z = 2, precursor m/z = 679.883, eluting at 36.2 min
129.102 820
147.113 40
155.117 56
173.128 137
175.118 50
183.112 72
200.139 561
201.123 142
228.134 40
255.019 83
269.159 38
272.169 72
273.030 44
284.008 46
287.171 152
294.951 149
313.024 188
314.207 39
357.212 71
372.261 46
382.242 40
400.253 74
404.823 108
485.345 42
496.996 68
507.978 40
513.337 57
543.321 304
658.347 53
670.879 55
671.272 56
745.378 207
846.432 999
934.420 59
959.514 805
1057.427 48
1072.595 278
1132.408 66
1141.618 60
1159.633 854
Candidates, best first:
1) AKSIITSDSLAPR (prob. 99%)
Formula: C58H103N17O20
Explained intensity: 72%
Backbone bonds with an ion: 9 of 12
Protein's organism: Homo sapiens
Residues the ladder does not order: A1-K2, S9-A11
Peaks accounted for: 846.432 is y8 | 1159.633 is y11 | 959.514 is y9 | 200.139 is b2 | 543.321 is y5 | 1072.595 is y10 | 745.378 is y7 | 287.171 is b3 | 201.123 is internal-SI | 173.128 is internal-SI-CO | 400.253 is b4 | 183.112 is b2-NH3 | 272.169 is y2 | 1141.618 is y11-H2O | 513.337 is b5 | 670.879 is precursor-H2O++ | 658.347 is y6 | 175.118 is y1 | 372.261 is a4 | 485.345 is a5 | 382.242 is b4-H2O | 314.207 is internal-SII | 269.159 is b3-H2O

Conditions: The sample analysed here came from Homo sapiens. Peptides were produced with trypsin as the protease. Fragmentation technique: HCD.